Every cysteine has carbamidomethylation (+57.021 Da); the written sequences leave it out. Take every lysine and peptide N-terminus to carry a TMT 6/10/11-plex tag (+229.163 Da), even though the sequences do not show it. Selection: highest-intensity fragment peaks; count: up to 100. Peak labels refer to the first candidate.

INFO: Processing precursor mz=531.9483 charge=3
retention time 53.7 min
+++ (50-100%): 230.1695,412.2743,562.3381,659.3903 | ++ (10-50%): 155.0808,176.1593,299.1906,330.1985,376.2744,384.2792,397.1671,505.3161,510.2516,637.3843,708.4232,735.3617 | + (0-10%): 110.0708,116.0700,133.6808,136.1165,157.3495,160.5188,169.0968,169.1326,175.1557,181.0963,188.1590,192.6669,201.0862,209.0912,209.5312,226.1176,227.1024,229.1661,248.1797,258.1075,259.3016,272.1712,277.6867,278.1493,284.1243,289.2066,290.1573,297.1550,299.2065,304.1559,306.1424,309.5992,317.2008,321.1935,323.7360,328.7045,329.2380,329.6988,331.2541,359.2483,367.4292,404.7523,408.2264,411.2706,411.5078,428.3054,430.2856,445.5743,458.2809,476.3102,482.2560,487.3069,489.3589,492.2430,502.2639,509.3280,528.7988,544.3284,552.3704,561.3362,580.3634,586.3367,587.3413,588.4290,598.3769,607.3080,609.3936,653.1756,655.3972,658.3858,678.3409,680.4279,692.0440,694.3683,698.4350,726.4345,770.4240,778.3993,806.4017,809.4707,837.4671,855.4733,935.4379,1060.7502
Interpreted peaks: {"155.0808": "int. PG", "169.0968": "int. PA", "201.0862": "int. AE", "209.0912": "int. EP-H2O", "226.1176": "int. PAG", "227.1024": "int. EP", "230.1695": "intact tag", "258.1075": "int. GAE", "284.1243": "int. EPG", "297.1550": "int. PAGA", "321.1935": "y4-H2O 2+", "330.1985": "y4 2+", "359.2483": "y1-NH3", "376.2744": "y1", "397.1671": "b1", "412.2743": "b2-H3PO4", "482.2560": "a2", "487.3069": "y2-H2O", "492.2430": "b2-H2O", "505.3161": "y2", "509.3280": "b3-H3PO4", "510.2516": "b2", "544.3284": "y3-H2O", "562.3381": "y3", "580.3634": "b4-H3PO4", "607.3080": "b3", "637.3843": "b5-H3PO4", "659.3903": "y4", "678.3409": "b4", "708.4232": "b6-H3PO4", "735.3617": "b5", "770.4240": "y5-H2O", "778.3993": "a6", "806.4017": "b6", "837.4671": "b7-H3PO4", "935.4379": "b7"}
Shortlist:
1. S(+79.97)IPAGAEPGEK | firm
Formula: C61[13C]8H115N14[15N]2O24P; Monoisotopic mass: 1592.8217 Da; Mass error: +0.9 ppm; Bond coverage: 10 of 10; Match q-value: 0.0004; Protein: Jupiter microtubule associated homolog 2 (JPT2, Q9H910)

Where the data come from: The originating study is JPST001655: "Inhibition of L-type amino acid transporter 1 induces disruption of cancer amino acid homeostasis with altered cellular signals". Sample species: Homo sapiens. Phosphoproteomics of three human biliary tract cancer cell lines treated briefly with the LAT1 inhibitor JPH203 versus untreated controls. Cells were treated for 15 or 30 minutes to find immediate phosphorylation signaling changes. Conditions of this sample: material: biliary tract cancer cells; strain: KKU-055; time: 30 min; extract: Fe(III)-IMAC phosphopeptide enrichment. The protein sample was treated with trypsin for digestion. Instrument used: Q Exactive.